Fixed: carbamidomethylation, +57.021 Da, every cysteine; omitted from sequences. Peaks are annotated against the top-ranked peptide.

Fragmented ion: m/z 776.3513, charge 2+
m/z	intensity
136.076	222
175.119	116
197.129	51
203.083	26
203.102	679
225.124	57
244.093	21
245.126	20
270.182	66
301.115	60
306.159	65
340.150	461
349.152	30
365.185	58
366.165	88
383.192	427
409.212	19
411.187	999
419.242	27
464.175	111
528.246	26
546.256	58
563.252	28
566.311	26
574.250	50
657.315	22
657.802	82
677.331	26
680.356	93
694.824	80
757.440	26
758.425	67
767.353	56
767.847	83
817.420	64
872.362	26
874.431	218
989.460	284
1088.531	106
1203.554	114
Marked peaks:
mz,ion
175.12,y1
306.16,y2
419.24,y3
566.31,y4
680.36,y5
817.42,y6
409.21,y6++
874.43,y7
989.46,y8
1088.53,y9
1203.55,y10
694.82,y12++
349.15,b3
464.18,b4
563.25,b5
872.36,b8
657.32,y11-H2O++
657.80,y11-NH3++
203.08,b2-H2O
767.35,precursor-H2O++
767.85,precursor-NH3++
301.12,int(GQD)
136.08,immonium Y
Peptide candidates:
  YGQDVDGHNFIMR, probability 0.99
Explained intensity: 38%; Bonds covered: 11 of 12; Species: Homo sapiens; Neutral mass: 1550.688 Da; Residues whose order the peaks leave open: G2-Q3

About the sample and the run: This sample is of Homo sapiens origin. Fragmentation used: HCD.